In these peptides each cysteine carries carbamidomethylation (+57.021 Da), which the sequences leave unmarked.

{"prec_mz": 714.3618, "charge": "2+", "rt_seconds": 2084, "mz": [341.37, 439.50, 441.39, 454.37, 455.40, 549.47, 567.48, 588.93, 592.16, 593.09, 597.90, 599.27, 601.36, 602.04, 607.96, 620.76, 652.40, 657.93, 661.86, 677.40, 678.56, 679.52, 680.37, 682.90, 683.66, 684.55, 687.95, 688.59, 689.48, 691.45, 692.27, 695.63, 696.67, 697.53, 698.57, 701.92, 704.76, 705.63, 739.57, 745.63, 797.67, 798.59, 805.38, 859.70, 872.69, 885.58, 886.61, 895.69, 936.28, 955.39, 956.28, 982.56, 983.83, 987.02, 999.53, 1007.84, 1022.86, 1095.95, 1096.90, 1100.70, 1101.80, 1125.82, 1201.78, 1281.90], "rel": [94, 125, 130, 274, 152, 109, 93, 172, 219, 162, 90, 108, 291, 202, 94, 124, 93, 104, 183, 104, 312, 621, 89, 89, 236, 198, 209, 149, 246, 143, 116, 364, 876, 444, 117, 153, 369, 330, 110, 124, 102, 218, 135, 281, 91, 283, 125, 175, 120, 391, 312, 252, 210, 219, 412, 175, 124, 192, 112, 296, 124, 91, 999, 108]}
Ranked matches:
1. IITTNSNDQFFK, probability 99%
Chemical formula: C64H98N16O21; Precursor mass error: -0.1 ppm; Explained intensity: 23%; Neutral mass: 1426.709 Da; Specificity: one end was not made by the enzyme; Order not shown by the fragments: N7-D8
Assignments:
441.39 y3
798.59 y6
859.70 b8
885.58 y7
886.61 y7 M+1
982.56 y8-NH3
999.53 y8
1100.70 y9
1101.80 y9 M+1
1201.78 y10
1281.90 b11

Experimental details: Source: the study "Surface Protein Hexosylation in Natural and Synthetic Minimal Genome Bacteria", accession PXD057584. The study covers Mycoplasmoides genitalium G37 and Mycoplasma mycoides subsp. capri str. GM12. Experimental condition: strain: JCVI-Syn3A; material: membrane-enriched cell fraction; genotype: synthetic minimal genome; medium: SP4 medium with 3 mg/mL maltose; time: stationary phase; extract: trypsin/Lys-C digest, C18 cleanup. The digesting enzyme was trypsin. For these measurements the instrument was LTQ Orbitrap Velos Pro. Expect fragment mass errors of up to 0.5 m/z.